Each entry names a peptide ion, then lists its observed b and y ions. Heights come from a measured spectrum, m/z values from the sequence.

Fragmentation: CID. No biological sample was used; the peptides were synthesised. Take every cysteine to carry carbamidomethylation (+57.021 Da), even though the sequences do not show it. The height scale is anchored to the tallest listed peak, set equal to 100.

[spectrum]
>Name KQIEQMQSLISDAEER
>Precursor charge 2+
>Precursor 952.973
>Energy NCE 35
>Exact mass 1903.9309
m/z | Int. | ion
888.925 | 100 | y15^2
886.445 | 47 | b7
1286.677 | 47 | b11
619.268 | 46 | y5
703.833 | 38 | y12^2
1019.500 | 37 | y9
819.384 | 18 | y7
1086.561 | 15 | b9
1730.827 | 11 | b15
639.803 | 10 | y11^2
768.354 | 8 | y13^2
932.468 | 7 | y8
801.396 | 6 | b14^2
487.242 | 5 | b8^2
758.387 | 5 | b6
865.917 | 5 | b15^2
370.245 | 4 | b3
543.784 | 4 | b9^2
466.738 | 3 | y8^2
499.287 | 3 | b4
600.326 | 3 | b10^2
627.346 | 3 | b5
706.300 | 3 | y6
510.254 | 2 | y9^2
736.874 | 2 | b13^2
973.477 | 2 | b8
574.283 | 1 | y10^2
643.842 | 1 | b11^2
701.356 | 1 | b12^2
1147.559 | 1 | y10
1401.704 | 1 | b12

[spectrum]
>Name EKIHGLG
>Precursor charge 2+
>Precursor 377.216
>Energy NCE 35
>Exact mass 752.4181
m/z | Int. | ion
496.288 | 100 | y5
312.695 | 93 | y6^2
508.288 | 93 | b4
371.229 | 67 | b3
246.145 | 53 | y3
339.700 | 47 | b6^2
383.204 | 47 | y4
189.123 | 27 | y2
565.309 | 13 | b5
258.145 | 7 | b2
283.158 | 7 | b5^2
624.383 | 7 | y6

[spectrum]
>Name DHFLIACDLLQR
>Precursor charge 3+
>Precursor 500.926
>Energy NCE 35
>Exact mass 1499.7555
m/z | Int. | ion
543.258 | 100 | b9^2
416.262 | 95 | y3
599.800 | 65 | b10^2
529.346 | 61 | y4
303.178 | 46 | y2
429.202 | 46 | b7^2
644.373 | 43 | y5
663.829 | 43 | b11^2
402.705 | 39 | y6^2
438.224 | 39 | y7^2
626.330 | 37 | b5
697.367 | 27 | b6
486.716 | 26 | b8^2
972.424 | 22 | b8
349.187 | 21 | b6^2
804.403 | 13 | y6
175.119 | 11 | y1
265.176 | 9 | y4^2
513.246 | 9 | b4
322.690 | 8 | y5^2
857.397 | 7 | b7
1085.508 | 7 | b9
313.668 | 6 | b5^2
494.766 | 4 | y8^2
875.440 | 4 | y7
208.634 | 2 | y3^2
400.162 | 2 | b3
253.093 | 1 | b2

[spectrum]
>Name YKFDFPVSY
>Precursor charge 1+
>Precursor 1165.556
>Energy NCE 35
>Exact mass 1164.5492
m/z | Int. | ion
701.329 | 100 | b5
984.483 | 73 | b8
897.451 | 58 | b7
612.303 | 32 | y5
465.234 | 25 | y4
554.261 | 11 | b4
1002.493 | 10 | y8
439.234 | 9 | b3
874.398 | 8 | y7
798.382 | 7 | b6
727.330 | 2 | y6

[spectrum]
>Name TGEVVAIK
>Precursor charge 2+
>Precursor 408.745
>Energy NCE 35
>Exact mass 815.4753
m/z | Int. | ion
658.413 | 100 | y6
529.371 | 92 | y5
430.302 | 51 | y4
159.076 | 46 | b2
288.119 | 38 | b3
715.435 | 38 | y7
331.234 | 30 | y3
387.187 | 27 | b4
147.113 | 19 | y1
670.377 | 19 | b7
260.197 | 16 | y2
486.256 | 14 | b5
557.293 | 11 | b6
329.710 | 5 | y6^2
358.221 | 5 | y7^2
215.655 | 3 | y4^2

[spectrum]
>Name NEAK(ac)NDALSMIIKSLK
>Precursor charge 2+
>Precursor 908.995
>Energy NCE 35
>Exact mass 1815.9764
m/z | Int. | ion
787.453 | 100 | y14^2
1332.755 | 84 | y12
1218.713 | 55 | y11
919.565 | 52 | y8
1032.649 | 50 | y9
851.974 | 48 | y15^2
1103.686 | 45 | y10
751.934 | 38 | y13^2
832.532 | 36 | y7
785.342 | 35 | b7
347.229 | 34 | y3
475.324 | 27 | y4
588.408 | 26 | y5
1502.861 | 26 | y13
1573.898 | 26 | y14
1342.667 | 25 | b12
714.305 | 23 | b6
701.492 | 22 | y6
1229.583 | 18 | b11
1557.794 | 18 | b14
898.427 | 17 | b8
1116.499 | 16 | b10
485.235 | 14 | b4
599.278 | 14 | b5
985.458 | 14 | b9
1670.878 | 14 | b15
615.295 | 13 | b11^2
315.130 | 12 | b3
460.286 | 10 | y8^2
558.753 | 10 | b10^2
779.401 | 10 | b14^2
552.346 | 9 | y10^2
666.881 | 9 | y12^2
609.860 | 8 | y11^2
671.837 | 8 | b12^2
735.885 | 8 | b13^2
1470.762 | 6 | b13
516.828 | 5 | y9^2
449.717 | 4 | b8^2